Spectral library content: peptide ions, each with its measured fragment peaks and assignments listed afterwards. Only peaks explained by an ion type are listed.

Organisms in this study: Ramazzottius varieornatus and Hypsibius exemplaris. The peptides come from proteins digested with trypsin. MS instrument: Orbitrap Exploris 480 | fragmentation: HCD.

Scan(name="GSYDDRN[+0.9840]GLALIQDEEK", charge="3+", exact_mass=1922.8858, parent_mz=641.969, ms2=[(185.128,16,"int. LA"),(276.157,14,"y2"),(520.227,23,"y4"),(630.285,24,"y5-H2O"),(631.260,25,"y5-NH3"),(648.283,50,"y5"),(761.374,100,"y6"),(808.894,26,"y14++"),(866.335,29,"b8"),(874.459,52,"y7"),(890.417,36,"y15++"),(945.470,29,"y8"),(979.418,31,"b9"),(1050.441,71,"b10"),(1163.530,38,"b11")])
Match confidence: 95%

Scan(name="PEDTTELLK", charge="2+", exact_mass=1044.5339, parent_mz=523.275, ms2=[(129.103,25,"y1-H2O"),(130.086,31,"y1-NH3"),(147.113,55,"y1"),(199.108,87,"a2"),(227.103,42,"b2"),(242.186,5,"y2-H2O"),(260.198,32,"y2"),(332.147,5,"int. TTE"),(342.130,21,"b3"),(344.181,7,"int. TEL"),(373.281,17,"y3"),(425.170,6,"b4-H2O"),(443.177,8,"b4"),(445.233,9,"int. TTEL"),(447.172,13,"int. EDTT"),(514.270,10,"precursor-H2O++"),(526.213,5,"b5-H2O"),(603.368,10,"y5"),(655.255,12,"b6-H2O"),(704.427,22,"y6"),(758.361,7,"a7"),(768.339,9,"b7-H2O"),(786.354,15,"b7"),(819.447,85,"y7"),(930.485,17,"y8-H2O"),(948.489,100,"y8")])
Match confidence: 99%

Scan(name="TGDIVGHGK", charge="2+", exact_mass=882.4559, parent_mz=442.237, ms2=[(110.071,34,"imm. H"),(129.102,100,"y1-H2O"),(130.087,25,"y1-NH3"),(131.081,19,"a2"),(147.113,29,"y1"),(159.077,54,"b2"),(195.089,18,"int. GH"),(274.104,99,"b3"),(398.213,45,"y4"),(497.285,51,"y5"),(610.368,22,"y6"),(725.401,28,"y7"),(782.408,42,"y8")])
Match confidence: 99%